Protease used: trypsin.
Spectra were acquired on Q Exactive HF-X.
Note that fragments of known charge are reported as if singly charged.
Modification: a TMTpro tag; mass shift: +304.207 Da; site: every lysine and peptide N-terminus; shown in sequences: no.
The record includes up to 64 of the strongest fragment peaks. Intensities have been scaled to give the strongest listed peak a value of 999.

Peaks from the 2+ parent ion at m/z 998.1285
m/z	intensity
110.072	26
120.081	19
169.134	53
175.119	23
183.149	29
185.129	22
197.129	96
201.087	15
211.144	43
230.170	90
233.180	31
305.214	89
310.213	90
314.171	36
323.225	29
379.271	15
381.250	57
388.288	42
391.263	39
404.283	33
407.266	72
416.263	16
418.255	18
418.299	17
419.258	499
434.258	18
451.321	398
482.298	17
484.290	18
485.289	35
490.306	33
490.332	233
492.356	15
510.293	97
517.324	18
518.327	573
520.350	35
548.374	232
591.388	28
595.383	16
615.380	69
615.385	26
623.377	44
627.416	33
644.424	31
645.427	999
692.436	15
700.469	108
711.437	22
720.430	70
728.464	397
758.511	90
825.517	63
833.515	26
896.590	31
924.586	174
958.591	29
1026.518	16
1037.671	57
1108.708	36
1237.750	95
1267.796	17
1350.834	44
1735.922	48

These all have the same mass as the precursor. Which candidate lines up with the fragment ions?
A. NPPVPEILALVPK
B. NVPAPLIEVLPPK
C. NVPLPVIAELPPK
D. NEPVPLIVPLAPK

Candidate C.

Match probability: 99%
Peak identities: internal-VP-CO (169.134), internal-PL-CO (183.149), internal-IA (185.129), internal-VP (197.129), internal-AE (201.087), internal-PL (211.144), whole tag (305.214), internal-VPL (310.213), internal-IAE (314.171), internal-PVIA (381.250), a1 (391.263), internal-VPLP (407.266), b1 (419.258), y1 (451.321), a2 (490.332), internal-PVIAE (510.293), b2 (518.327), internal-PLPVI (520.350), y2 (548.374), internal-PLPVIA (591.388), b3 (615.380), internal-PVIAEL (623.377), y3-H2O (627.416), y3 (645.427), a4 (700.469), b4-NH3 (711.437), b4 (728.464), y4 (758.511), b5 (825.517), a6 (896.590), b6 (924.586), y6 (958.591), b7 (1037.671), b8 (1108.708), b9 (1237.750), y9 (1267.796), b10 (1350.834)